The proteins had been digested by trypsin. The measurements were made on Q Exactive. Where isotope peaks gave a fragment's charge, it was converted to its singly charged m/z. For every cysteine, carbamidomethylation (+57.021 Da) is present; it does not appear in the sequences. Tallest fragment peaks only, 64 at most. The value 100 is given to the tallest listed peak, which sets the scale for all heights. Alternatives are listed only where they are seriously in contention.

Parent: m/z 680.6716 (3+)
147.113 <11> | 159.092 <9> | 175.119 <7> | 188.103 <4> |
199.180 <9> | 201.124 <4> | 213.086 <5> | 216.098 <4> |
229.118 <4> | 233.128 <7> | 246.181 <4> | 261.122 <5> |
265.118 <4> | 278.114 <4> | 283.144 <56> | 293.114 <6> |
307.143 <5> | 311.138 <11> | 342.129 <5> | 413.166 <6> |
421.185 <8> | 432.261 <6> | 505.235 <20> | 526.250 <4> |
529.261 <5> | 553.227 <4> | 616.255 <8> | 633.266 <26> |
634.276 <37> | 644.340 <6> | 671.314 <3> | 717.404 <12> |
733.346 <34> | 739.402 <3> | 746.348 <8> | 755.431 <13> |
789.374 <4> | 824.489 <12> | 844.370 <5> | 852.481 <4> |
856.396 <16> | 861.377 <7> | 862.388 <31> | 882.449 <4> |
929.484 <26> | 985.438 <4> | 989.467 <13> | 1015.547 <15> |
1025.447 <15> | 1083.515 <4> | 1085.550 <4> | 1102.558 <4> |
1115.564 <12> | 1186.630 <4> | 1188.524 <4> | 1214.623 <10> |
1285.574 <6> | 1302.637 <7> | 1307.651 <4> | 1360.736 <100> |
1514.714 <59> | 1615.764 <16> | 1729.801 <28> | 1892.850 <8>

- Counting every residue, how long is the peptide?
  Peptide length = 17 residues.

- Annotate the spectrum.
  175.119,y1
505.235,y4
634.276,y5
733.346,y6
862.388,y7
1025.447,y8
1188.524,y9
1285.574,y10
755.431,b7
852.481,b8
1015.547,b9
1307.651,b11
844.370,y7-18
199.180,a2
824.489,a8
553.227,internal-PYYE

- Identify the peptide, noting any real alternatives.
  LIDKDGLPYYEVESNER
Match probability: 0.99

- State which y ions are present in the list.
  y1, y4, y5, y6, y7, y8, y9 and y10.

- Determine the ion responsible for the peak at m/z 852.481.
  The ion b8 accounts for m/z 852.481: the first 8 residues (LIDKDGLP), charge 1+.

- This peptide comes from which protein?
  Heat shock 70 kDa protein 14 (NEMVEDRAFT_v1g79267, A7RF55), residues 94 to 110.

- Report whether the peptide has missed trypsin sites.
  Missed cleavage count: 1; located after K4.